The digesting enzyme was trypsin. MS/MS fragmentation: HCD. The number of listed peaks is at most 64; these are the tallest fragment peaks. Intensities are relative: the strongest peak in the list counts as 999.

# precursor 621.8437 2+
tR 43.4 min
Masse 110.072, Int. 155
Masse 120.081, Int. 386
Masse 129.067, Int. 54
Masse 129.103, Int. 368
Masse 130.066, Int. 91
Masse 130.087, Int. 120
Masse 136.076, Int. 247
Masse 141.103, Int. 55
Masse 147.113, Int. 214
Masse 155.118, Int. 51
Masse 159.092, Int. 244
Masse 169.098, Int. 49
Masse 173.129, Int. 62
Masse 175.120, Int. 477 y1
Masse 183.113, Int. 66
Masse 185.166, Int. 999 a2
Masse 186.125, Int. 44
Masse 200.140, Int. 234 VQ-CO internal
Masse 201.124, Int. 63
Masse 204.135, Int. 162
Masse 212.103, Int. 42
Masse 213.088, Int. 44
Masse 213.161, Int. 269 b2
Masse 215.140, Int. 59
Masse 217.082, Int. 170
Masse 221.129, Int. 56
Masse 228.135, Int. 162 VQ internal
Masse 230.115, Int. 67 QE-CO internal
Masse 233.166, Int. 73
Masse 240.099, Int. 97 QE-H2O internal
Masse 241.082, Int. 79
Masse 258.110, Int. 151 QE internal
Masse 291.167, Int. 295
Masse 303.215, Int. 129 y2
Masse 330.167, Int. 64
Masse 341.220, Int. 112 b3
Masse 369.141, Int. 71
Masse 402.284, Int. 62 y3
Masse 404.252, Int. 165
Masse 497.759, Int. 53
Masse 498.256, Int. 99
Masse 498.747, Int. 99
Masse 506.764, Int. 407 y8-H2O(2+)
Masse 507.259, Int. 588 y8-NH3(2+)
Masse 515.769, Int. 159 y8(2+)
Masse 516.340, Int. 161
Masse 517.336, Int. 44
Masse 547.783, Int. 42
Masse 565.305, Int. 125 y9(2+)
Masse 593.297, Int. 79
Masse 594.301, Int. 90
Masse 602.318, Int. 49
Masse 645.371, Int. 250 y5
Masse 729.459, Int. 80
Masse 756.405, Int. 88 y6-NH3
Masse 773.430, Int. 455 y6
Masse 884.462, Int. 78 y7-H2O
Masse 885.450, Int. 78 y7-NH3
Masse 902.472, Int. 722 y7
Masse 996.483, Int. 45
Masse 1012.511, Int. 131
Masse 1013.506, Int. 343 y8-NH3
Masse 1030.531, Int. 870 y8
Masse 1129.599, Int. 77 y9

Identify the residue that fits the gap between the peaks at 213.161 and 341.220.
The spacing of 128.059 matches glutamine (Q), whose residue mass is 128.059.

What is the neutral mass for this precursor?
From (m/z − 1.00728) × 2 we get 1241.673 Da.

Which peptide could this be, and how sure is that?
LVQEQENVKR
Confidence: 0.99

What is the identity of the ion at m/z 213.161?
m/z 213.161 is assigned as b2, that is, the first 2 residues (LV), charge 1+.

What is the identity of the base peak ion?
The peak at m/z 185.166 is a2: the first 2 residues (LV), charge 1+, minus CO.

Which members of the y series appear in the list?
y1, y2, y3, y5, y6, y7, y8 and y9.